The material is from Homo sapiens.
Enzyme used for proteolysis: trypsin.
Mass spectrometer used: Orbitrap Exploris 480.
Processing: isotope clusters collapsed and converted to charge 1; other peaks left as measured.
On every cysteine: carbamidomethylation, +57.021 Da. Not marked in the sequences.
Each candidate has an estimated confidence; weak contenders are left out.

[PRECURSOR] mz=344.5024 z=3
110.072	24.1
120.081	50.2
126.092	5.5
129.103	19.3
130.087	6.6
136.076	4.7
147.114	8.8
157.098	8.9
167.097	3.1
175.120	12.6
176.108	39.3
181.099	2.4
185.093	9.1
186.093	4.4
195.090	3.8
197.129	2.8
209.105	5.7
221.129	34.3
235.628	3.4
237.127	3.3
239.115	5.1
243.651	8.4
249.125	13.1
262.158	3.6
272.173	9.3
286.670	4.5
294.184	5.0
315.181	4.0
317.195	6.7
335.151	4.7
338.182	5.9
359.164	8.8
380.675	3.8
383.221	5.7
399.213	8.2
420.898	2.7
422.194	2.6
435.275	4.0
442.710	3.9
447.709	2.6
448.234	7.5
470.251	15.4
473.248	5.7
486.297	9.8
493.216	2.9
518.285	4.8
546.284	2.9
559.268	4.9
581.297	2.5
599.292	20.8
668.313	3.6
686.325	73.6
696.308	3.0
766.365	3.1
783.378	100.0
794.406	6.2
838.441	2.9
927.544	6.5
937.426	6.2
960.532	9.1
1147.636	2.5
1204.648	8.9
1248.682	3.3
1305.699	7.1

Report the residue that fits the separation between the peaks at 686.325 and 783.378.
It works out to 97.053, which fits proline (P) (residue mass 97.053).

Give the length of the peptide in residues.
Peptide length = 9 residues.

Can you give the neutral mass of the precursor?
1030.485 Da, the result of (m/z minus 1.00728) times 3.

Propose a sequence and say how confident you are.
FTPSEAHSR 99%

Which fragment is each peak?
175.120 -> y1, 399.213 -> y3, 470.251 -> y4, 235.628 -> y4²⁺, 599.292 -> y5, 686.325 -> y6, 783.378 -> y7, 249.125 -> b2, 668.313 -> y6-H2O, 335.151 -> y6-NH3²⁺, 221.129 -> a2, 157.098 -> PS-CO internal, 185.093 -> PS internal, 209.105 -> AH internal, 110.072 -> imm H, 120.081 -> imm F

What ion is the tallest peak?
Peak at m/z 783.378, assigned y7: the last 7 residues (PSEAHSR), charge 1+.

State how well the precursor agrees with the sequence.
m/z calculated: 344.5017. Resulting error: +2.1 ppm.